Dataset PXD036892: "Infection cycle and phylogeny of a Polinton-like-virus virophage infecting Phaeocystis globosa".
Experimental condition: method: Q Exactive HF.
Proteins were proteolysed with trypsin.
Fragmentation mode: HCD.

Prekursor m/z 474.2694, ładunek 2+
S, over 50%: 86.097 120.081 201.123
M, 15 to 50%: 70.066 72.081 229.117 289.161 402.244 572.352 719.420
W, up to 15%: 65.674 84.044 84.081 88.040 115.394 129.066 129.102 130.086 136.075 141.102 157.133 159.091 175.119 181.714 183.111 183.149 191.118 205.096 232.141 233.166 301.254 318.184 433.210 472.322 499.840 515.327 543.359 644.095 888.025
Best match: DLFGLLGGR (prob. 99%)
Mods: none | Formula: C43H70N12O12 | Calculated monoisotopic mass: 946.5236 Da | Backbone bonds with an ion: 7 of 8 | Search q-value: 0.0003 | From protein: thioredoxin-dependent peroxiredoxin (PANT1444_LOCUS4573, A0A7S0HE84) | Observed mass: 946.524 Da | Residues the ladder does not order: D1-L2
Fragment ions:
86.097 → imm. L/I
88.040 → a1
120.081 → imm. F
175.119 → y1
201.123 → a2
205.096 → internal-FG
229.117 → b2
232.141 → y2
289.161 → y3
402.244 → y4
433.210 → b4
515.327 → y5
572.352 → y6
719.420 → y7